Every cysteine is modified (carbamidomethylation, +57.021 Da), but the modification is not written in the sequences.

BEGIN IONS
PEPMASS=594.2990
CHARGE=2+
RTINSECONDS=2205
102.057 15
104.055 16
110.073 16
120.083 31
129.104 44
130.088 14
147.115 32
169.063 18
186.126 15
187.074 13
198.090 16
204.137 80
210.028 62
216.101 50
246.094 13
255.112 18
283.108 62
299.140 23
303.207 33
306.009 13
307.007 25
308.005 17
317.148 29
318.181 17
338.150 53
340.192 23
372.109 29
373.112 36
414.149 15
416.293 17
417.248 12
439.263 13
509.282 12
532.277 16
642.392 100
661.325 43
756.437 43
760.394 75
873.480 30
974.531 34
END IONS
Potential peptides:
  EGGGMNPELVGK [99%]
Modified residues: none | Monoisotopic mass: 1186.5652 Da | Bond coverage: 7 of 11 | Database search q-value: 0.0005 | From protein: Acetaldehyde dehydrogenase (BTBSAS_20015, A0A1D2LUF8) | Observed mass: 1186.583 Da | Stretches of unproven order: E1-G2, G3-M5, P7-E8
Ions assigned: 102.057 [a1], 104.055 [imm M], 129.104 [y1-H2O], 130.088 [y1-NH3], 147.115 [y1], 169.063 [b2-H2O], 186.126 [y2-H2O], 187.074 [b2], 204.137 [y2], 216.101 [a3], 246.094 [int(MN)], 283.108 [b4-H2O], 303.207 [y3], 340.192 [int(PEL)], 414.149 [b5-H2O], 416.293 [y4], 439.263 [int(PELV)], 642.392 [y6], 756.437 [y7]

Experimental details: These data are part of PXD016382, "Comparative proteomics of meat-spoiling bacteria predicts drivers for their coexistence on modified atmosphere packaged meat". Conditions of this sample: material: bacterial cells; medium: meat simulation medium; time: exponential growth phase. Digest: trypsin. Instrument and fragmentation method: Q Exactive HF-X, HCD.